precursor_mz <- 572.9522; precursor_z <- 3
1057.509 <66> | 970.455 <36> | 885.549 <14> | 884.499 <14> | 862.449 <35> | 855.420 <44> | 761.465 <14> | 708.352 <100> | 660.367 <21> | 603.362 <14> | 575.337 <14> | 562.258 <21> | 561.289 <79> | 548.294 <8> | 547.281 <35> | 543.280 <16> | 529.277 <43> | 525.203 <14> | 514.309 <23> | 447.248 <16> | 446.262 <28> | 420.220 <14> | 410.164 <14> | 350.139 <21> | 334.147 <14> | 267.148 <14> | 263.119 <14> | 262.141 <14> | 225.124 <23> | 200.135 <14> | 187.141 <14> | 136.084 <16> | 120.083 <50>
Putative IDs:
1. IQFGTLSDFFDALDK (0.99)
Mods: none; Formula: C80H117N17O25; Explained intensity: 56%; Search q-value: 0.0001; Precursor neutral mass: 1715.835 Da; Order not shown by the fragments: I1-T5, A12-L13, D14-K15
Matched peaks:
y6 708.352
y5 561.289
imm(F) 120.083
y7 855.420
b5-H2O 529.277
y8 970.455
b5 547.281
y4 446.262
b2-NH3 225.124
b6 660.367
y5-H2O 543.280
y2 262.141

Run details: The sample is from Homo sapiens. Sample details: strain: 585A1 induced pluripotent stem cell line; material: cells. Proteins were proteolysed with trypsin. The data come from TripleTOF 5600.